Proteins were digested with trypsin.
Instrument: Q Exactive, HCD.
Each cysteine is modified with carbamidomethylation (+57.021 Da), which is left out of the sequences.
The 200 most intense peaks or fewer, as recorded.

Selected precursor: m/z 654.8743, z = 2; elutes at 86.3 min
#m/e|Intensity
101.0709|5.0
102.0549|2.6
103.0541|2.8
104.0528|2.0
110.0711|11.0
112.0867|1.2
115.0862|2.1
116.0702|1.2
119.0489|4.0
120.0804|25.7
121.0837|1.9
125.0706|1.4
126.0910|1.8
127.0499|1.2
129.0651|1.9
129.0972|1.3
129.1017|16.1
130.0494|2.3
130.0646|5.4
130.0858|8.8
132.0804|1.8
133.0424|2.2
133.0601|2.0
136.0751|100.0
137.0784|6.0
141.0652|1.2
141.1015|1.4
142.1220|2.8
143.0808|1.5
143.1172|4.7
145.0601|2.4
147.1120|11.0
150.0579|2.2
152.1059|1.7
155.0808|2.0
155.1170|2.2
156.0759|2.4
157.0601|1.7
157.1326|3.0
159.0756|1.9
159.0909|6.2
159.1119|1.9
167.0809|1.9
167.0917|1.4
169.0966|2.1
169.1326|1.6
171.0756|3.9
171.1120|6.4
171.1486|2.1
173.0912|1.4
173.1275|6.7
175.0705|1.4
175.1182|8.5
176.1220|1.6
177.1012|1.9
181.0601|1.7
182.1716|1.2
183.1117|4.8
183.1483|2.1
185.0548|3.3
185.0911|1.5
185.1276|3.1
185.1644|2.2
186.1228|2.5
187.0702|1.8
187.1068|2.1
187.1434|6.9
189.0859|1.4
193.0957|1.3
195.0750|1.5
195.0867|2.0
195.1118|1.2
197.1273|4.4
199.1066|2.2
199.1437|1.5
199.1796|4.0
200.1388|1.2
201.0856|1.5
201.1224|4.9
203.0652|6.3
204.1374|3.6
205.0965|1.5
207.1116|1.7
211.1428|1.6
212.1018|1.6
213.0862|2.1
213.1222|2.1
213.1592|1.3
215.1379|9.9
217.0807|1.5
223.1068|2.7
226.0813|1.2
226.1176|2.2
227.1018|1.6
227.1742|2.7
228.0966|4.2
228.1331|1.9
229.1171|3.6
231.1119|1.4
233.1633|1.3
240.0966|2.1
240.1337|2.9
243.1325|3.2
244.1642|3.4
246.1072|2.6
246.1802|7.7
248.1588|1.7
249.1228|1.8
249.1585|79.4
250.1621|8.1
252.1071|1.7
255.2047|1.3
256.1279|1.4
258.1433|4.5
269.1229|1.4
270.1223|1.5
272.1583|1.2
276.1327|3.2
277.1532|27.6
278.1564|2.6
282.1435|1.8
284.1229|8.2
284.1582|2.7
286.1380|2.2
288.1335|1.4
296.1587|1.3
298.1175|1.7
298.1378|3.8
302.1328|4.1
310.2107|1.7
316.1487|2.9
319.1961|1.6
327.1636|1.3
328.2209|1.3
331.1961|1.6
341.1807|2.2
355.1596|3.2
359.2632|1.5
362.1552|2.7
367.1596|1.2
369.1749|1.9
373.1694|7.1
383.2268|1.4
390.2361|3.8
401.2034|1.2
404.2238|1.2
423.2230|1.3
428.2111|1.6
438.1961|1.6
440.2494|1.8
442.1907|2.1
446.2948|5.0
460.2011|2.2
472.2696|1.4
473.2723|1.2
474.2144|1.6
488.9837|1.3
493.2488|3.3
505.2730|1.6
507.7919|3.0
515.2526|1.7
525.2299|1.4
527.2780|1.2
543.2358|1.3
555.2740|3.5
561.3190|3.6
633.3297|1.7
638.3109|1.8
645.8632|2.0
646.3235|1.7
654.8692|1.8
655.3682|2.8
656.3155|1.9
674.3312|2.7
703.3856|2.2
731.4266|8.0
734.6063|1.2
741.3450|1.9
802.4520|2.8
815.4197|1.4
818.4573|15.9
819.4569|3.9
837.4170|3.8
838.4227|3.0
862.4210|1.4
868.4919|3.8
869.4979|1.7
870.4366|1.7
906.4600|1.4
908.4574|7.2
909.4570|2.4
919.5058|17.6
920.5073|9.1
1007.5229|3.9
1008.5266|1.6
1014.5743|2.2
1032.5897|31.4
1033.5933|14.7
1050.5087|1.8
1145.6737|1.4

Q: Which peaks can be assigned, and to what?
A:
127.0499	internal-SG-H2O
129.1017	y1-H2O
130.0858	y1-NH3
136.0751	imm(Y)
137.0784	imm(Y) isotope
143.1172	internal-GL-CO
145.0601	internal-SG
147.1120	y1
171.0756	internal-TS-H2O
171.1120	internal-GL
173.1275	internal-SI-CO
175.0705	internal-DS-CO
183.1117	internal-SI-H2O
185.0548	internal-DS-H2O
185.1644	internal-IV-CO
187.1434	internal-LT-CO
189.0859	internal-TS
197.1273	internal-LT-H2O
199.1796	internal-IL-CO
201.1224	internal-SI
203.0652	internal-DS
213.1592	internal-IV
215.1379	internal-LT
227.1742	internal-IL
228.0966	internal-TSG-H2O
229.1171	internal-LD
240.1337	internal-SGL-H2O
246.1072	internal-TSG
246.1802	y2
249.1585	a2
250.1621	a2 isotope
258.1433	internal-SGL
277.1532	b2
278.1564	b2 isotope
286.1380	internal-GLD
298.1378	internal-LDS-H2O
310.2107	internal-ILT-H2O
316.1487	internal-LDS
328.2209	internal-ILT
359.2632	y3
373.1694	internal-SGLD
390.2361	b3
446.2948	y4
507.7919	y10-H2O^2+
561.3190	y5
645.8632	precursor-H2O^2+
654.8692	precursor^2+
655.3682	precursor^2+ isotope
731.4266	y7
818.4573	y8
819.4569	y8 isotope
919.5058	y9
920.5073	y9 isotope
1014.5743	y10-H2O
1032.5897	y10
1033.5933	y10 isotope
1145.6737	y11

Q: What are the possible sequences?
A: YILTSGLDSIVK
Certainty: secure, 99%